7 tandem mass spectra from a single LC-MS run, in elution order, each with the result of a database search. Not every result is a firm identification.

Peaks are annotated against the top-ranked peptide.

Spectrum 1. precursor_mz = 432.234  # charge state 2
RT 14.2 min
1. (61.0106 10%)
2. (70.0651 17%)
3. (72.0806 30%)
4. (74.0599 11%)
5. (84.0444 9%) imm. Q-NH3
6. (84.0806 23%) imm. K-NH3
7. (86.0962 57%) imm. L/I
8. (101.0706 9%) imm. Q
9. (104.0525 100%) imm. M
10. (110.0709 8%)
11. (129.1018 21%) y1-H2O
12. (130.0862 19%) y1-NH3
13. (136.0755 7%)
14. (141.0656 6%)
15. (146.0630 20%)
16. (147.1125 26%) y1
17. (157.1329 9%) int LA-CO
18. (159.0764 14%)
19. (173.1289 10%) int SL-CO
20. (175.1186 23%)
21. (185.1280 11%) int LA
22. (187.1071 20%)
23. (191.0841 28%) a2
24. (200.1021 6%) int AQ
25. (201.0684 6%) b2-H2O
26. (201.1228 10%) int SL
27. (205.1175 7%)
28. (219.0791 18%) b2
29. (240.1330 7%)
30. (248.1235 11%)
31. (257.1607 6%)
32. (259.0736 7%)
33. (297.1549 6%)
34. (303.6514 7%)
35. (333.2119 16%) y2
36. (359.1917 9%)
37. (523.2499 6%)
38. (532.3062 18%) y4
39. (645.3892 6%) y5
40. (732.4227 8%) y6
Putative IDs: {"MSLAQK(+58.01)K": "75%", "none of these": "25%"}
Neutral mass: 862.453 Da

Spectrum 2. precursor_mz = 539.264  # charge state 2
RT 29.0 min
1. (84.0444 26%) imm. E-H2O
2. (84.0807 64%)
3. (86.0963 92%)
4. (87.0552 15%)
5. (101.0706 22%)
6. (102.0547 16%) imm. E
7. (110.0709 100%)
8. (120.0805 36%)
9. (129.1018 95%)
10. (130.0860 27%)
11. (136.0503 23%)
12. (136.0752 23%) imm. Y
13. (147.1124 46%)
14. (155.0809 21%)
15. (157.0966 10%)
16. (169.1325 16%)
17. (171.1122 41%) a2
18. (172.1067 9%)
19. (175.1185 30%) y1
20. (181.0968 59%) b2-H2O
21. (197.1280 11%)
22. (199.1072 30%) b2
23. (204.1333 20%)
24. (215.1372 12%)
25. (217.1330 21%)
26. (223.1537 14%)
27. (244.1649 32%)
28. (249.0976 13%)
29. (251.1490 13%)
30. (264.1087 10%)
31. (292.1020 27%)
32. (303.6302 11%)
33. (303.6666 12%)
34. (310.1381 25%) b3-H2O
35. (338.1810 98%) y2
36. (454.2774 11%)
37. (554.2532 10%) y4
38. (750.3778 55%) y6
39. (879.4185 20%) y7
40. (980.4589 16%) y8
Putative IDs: {"PTEPVTDYR": "99%"}
Molecular formula: C47H72N12O17
From protein: RNA exonuclease 4 (REXO4, Q9GZR2)
Neutral mass: 1076.513 Da

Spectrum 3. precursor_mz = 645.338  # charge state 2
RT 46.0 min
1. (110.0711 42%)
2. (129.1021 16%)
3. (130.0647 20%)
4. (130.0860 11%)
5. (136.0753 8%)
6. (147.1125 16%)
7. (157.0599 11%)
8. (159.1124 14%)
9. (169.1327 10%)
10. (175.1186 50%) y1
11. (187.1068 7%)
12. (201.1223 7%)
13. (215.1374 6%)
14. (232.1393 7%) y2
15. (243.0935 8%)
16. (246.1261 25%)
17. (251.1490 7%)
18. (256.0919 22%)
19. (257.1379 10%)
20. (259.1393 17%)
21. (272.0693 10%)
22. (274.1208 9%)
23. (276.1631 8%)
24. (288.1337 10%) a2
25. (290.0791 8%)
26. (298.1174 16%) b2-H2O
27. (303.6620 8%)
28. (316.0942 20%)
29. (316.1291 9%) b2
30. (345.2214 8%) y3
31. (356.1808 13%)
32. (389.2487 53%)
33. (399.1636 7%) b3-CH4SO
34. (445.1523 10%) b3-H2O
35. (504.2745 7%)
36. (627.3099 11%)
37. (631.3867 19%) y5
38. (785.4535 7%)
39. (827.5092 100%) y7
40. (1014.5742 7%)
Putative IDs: {"EWM(+15.99)PVTK(+57.02)LGR": "75%", "none of these": "25%"}
Neutral mass: 1288.661 Da

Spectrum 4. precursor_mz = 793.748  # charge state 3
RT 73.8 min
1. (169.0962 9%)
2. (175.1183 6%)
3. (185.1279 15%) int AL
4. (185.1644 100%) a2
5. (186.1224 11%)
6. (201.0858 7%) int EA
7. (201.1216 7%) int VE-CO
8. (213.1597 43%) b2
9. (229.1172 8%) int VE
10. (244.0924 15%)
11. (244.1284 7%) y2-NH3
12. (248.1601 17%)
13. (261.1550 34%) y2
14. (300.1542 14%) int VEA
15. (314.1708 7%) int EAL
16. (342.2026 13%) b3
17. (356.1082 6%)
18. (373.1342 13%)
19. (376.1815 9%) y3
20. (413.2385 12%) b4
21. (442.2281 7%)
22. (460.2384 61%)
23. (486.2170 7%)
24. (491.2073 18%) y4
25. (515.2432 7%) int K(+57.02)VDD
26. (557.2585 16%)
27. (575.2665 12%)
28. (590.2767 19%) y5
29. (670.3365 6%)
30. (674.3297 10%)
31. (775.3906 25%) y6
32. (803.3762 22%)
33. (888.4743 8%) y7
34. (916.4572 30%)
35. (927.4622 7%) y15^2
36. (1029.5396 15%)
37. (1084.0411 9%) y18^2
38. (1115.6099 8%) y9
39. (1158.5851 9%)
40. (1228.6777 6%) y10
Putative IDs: {"LVEALC(+57.02)AEHQINLIK(+57.02)VDDNK": "90%"}
Molecular formula: C102H171N29O34S
From protein: Small ribosomal subunit protein eS12 (RPS12, P25398)
Neutral mass: 2378.222 Da

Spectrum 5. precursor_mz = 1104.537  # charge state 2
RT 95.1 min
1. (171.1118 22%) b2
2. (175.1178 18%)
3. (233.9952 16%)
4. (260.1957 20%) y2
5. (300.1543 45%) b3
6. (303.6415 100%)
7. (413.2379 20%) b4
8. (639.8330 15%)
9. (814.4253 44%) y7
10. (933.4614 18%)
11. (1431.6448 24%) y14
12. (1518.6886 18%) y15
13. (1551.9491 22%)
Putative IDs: {"GLEIYISGEGDASTPDNLDLK as its M+1 isotope": "90%"}
Molecular formula: C95H151N23O37
From protein: Midasin (MDN1, Q9NU22)
Neutral mass: 2207.059 Da (M+1 peak)

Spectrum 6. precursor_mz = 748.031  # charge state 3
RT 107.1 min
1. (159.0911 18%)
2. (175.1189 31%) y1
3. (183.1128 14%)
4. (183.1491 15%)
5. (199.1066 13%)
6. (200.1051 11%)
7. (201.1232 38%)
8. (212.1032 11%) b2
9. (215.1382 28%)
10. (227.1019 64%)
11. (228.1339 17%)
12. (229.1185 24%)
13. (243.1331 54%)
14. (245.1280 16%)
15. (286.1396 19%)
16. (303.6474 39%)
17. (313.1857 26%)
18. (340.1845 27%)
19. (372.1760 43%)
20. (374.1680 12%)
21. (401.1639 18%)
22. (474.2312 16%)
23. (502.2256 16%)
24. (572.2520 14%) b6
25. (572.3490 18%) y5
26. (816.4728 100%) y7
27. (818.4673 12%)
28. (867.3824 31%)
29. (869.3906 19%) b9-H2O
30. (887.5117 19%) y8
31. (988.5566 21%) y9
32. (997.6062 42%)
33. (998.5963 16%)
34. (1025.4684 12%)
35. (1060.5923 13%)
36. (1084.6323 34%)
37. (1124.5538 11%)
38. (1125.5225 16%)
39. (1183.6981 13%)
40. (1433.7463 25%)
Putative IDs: {"NPSAMAVESFM(+15.99)ATAPFVQIGR as its M+2 isotope": "85%", "none of these": "15%"}
Molecular formula: C98H154N26O30S2
From protein: Transmembrane protein 43 (TMEM43, Q9BTV4)
Neutral mass: 2241.071 Da (M+2 peak)

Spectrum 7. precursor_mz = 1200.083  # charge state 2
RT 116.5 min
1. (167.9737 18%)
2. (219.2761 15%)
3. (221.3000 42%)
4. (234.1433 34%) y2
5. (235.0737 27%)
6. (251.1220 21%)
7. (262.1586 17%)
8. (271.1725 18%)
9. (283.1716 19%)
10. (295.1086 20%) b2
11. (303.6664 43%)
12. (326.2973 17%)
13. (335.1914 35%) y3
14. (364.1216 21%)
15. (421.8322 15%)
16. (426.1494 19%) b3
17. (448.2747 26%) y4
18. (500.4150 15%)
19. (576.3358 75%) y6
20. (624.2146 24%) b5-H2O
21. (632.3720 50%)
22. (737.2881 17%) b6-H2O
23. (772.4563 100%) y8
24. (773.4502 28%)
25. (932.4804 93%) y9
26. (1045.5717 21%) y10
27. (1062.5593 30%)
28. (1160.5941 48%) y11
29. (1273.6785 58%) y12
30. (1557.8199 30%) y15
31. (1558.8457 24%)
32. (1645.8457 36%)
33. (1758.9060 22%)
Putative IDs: {"M(+15.99)FMSELSGNIIDIC(+57.02)PVGALTSK": "90%", "MFM(+15.99)SELSGNIIDIC(+57.02)PVGALTSK": "5%"}
The fragments leave the site open.
Molecular formula: C103H171N25O34S3
From protein: NADH-ubiquinone oxidoreductase 75 kDa subunit, mitochondrial (NDUFS1, P28331)
Neutral mass: 2398.151 Da

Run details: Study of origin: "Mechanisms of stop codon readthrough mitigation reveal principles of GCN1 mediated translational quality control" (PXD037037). The study covers Caenorhabditis elegans and Homo sapiens. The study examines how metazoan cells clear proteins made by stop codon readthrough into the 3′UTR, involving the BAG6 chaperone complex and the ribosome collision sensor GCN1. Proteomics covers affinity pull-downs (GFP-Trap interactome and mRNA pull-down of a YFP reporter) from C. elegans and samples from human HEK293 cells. Peptides were generated by digestion with trypsin. These are HCD spectra acquired on Q Exactive HF.